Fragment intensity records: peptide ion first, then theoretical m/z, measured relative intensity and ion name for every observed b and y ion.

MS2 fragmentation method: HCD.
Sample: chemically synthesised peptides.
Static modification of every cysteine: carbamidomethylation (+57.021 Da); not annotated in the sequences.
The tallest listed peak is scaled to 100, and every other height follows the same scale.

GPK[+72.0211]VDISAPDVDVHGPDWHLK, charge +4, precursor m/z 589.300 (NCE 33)
147.113; 42 "y1"
155.081; 7 "b2"
260.197; 49 "y2"
355.198; 52 "b3"
385.208; 8 "b7^2+"
397.256; 18 "y3"
454.266; 31 "b4"
495.251; 18 "y8^2+"
505.584; 82 "y13^3+"
544.785; 19 "y9^2+"
558.274; 13 "y15^3+"
569.293; 90 "b5"
583.335; 30 "y4"
602.299; 26 "y10^2+"
651.833; 31 "y11^2+"
682.377; 23 "b6"
709.347; 48 "y12^2+"
757.873; 100 "y13^2+"
769.409; 16 "b7"
793.392; 10 "y14^2+"
795.415; 19 "y6"
840.446; 7 "b8"
852.436; 88 "y7"
989.495; 54 "y8"
1088.564; 10 "y9"
1203.591; 13 "y10"

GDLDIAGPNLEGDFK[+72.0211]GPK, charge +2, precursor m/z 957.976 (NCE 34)
147.113; 100 "y1"
244.166; 37 "y2"
286.140; 38 "b3"
301.187; 30 "y3"
401.167; 55 "b4"
501.303; 28 "y4"
585.288; 52 "b6"
648.372; 41 "y5"
820.420; 42 "y7"
949.463; 61 "y8"
1273.642; 38 "y11"
1330.664; 69 "y12"
1401.701; 55 "y13"

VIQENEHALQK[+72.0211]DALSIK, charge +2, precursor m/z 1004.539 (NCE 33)
147.113; 73 "y1"
213.160; 41 "b2"
260.197; 47 "y2"
341.218; 42 "b3"
347.229; 100 "y3"
460.313; 33 "y4"
470.261; 23 "b4"
531.350; 61 "y5"
584.304; 8 "b5"
646.377; 26 "y6"
648.370; 7 "y11^2+"
713.346; 25 "b6"
739.368; 28 "b12^2+"
769.912; 12 "y13^2+"
846.493; 27 "y7"
850.405; 53 "b7"
898.463; 15 "y15^2+"
921.442; 53 "b8"
955.005; 9 "y16^2+"
974.552; 25 "y8"
1034.526; 49 "b9"
1087.636; 50 "y9"
1158.673; 62 "y10"
1162.585; 43 "b10"
1295.732; 39 "y11"
1362.701; 23 "b11"
1424.774; 16 "y12"
1477.728; 31 "b12"
1538.817; 19 "y13"
1548.765; 19 "b13"
1661.849; 14 "b14"
1667.860; 16 "y14"

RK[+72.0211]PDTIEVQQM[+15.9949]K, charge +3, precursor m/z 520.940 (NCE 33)
147.113; 8 "y1"
179.116; 2 "b2^2+"
227.642; 2 "b3^2+"
275.636; 2 "y4^2+"
285.156; 3 "b4^2+"
294.148; 11 "y2"
325.171; 3 "y5^2+"
335.680; 14 "b5^2+"
357.224; 16 "b2"
422.207; 9 "y3"
456.743; 1 "b7^2+"
550.265; 14 "y4"
569.304; 47 "b4"
570.306; 10 "b9^2+"
634.336; 1 "b10^2+"
649.334; 26 "y5"
670.352; 100 "b5"
778.376; 36 "y6"
783.436; 25 "b6"
891.460; 1 "y7"
912.479; 33 "b7"
1011.547; 3 "b8"

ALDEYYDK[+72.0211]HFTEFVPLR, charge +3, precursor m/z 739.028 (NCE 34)
175.119; 31 "y1"
185.128; 51 "b2"
288.203; 4 "y2"
300.155; 31 "b3"
385.256; 86 "y3"
429.198; 4 "b4"
484.324; 19 "y4"
573.309; 18 "y9^2+"
631.393; 35 "y5"
673.367; 18 "y10^2+"
730.880; 13 "y11^2+"
760.435; 28 "y6"
812.412; 16 "y12^2+"
861.483; 66 "y7"
893.944; 16 "y13^2+"
958.465; 3 "y14^2+"
1008.551; 100 "y8"
1015.978; 19 "y15^2+"
1145.610; 68 "y9"
1345.726; 10 "y10"
1460.753; 16 "y11"
1623.817; 7 "y12"

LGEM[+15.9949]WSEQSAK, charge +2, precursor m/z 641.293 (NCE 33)
147.113; 18 "y1"
171.113; 24 "b2"
218.150; 13 "y2"
300.155; 30 "b3"
305.182; 27 "y3"
418.201; 2 "y7^2+"
433.241; 19 "y4"
447.191; 13 "b4"
491.719; 14 "y8^2+"
562.283; 22 "y5"
584.751; 2 "y10^2+"
633.270; 4 "b5"
649.315; 87 "y6"
720.302; 2 "b6"
835.394; 100 "y7"
849.345; 1 "b7"
977.403; 1 "b8"
982.430; 25 "y8"
1111.472; 5 "y9"
1168.494; 32 "y10"